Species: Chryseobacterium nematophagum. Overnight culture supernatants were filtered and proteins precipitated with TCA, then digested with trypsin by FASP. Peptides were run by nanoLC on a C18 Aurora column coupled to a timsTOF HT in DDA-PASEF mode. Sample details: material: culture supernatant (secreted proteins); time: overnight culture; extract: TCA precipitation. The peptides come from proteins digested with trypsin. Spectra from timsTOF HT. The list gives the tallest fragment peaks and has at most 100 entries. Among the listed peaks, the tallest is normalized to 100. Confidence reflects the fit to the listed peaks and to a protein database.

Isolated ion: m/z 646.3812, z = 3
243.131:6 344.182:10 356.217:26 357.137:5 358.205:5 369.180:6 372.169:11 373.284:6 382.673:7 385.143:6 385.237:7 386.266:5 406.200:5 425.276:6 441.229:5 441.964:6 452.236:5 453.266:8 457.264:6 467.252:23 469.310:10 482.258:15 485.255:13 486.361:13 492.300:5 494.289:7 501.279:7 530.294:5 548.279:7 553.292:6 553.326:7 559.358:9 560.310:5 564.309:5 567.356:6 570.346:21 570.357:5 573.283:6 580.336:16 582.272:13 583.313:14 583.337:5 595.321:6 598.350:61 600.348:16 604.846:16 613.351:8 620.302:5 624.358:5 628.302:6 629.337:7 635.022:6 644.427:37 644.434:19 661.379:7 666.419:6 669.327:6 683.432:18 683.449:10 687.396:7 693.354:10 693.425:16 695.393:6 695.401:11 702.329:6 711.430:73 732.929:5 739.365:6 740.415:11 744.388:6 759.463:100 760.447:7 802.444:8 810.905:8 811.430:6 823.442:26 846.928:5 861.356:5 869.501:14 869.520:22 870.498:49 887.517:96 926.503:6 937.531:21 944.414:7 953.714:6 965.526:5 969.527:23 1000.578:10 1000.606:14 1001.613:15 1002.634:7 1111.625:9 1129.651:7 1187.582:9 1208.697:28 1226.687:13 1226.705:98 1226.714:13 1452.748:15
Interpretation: LLELEIPEIQDGTIILK, firm, 99%
Modifications: none; Chemical formula: C89H153N19O28; Precursor error: +4.4 ppm; Share of listed intensity explained: 52%; Backbone bonds with an ion: 11 of 16; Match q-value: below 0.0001; Taxon: Chryseobacterium nematophagum; Observed mass: 1936.122 Da
Peaks accounted for: 356.217 b3 | 373.284 y3 | 469.310 b4 | 486.361 y4 | 492.300 y9-NH3^2 | 580.336 b5-H2O | 598.350 b5 | 604.846 y11-H2O^2 | 644.434 y6 | 661.379 y12-H2O^2 | 683.432 a6 | 693.425 b6-H2O | 711.430 b6 | 759.463 y7 | 869.501 y8-H2O | 870.498 y8-NH3 | 887.517 y8 | 937.531 b8 | 1000.606 y9 | 1001.613 y9 M+1 | 1111.625 y10-H2O | 1129.651 y10 | 1208.697 y11-H2O | 1226.705 y11